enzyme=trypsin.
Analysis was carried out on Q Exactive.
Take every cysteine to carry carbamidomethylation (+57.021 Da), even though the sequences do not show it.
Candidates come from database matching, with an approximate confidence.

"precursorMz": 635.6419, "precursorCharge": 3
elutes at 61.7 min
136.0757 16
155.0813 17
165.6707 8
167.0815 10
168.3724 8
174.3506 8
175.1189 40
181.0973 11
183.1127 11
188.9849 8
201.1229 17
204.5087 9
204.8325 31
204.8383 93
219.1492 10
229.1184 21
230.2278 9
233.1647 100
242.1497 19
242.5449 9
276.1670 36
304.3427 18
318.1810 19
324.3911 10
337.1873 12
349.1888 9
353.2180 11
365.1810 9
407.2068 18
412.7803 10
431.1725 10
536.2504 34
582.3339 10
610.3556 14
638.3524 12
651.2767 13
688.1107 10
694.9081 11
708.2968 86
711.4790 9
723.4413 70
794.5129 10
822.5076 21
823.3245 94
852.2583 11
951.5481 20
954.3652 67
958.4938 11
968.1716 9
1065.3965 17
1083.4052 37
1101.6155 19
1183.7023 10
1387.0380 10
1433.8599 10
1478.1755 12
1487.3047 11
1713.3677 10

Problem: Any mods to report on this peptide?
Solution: None.

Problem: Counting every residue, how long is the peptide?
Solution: 17 amino acid residues.

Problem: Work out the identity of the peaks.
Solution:
* 175.1189 = y1+
* 276.1670 = y2+
* 407.2068 = y3+
* 536.2504 = y4+
* 651.2767 = y5+
* 708.2968 = y6+
* 823.3245 = y7+
* 954.3652 = y8+
* 1083.4052 = y9+
* 723.4413 = b7+
* 822.5076 = b8+
* 951.5481 = b9+
* 1065.3965 = y9-H2O+
* 353.2180 = b7-H2O++
* 794.5129 = a8+
* 155.0813 = internal GP
* 201.1229 = internal VE-CO
* 229.1184 = internal VE

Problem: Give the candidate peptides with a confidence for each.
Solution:
- IKVEGPVVEMDGDEMTR (prob. 99%)

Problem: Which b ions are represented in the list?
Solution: b7, b8 and b9.

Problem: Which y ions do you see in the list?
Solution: y1, y2, y3, y4, y5, y6, y7, y8 and y9.

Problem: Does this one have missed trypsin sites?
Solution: After K2; 1 in total.

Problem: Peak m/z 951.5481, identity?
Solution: Assignment for m/z 951.5481: b9+, i.e. the first 9 residues (IKVEGPVVE), charge 1+.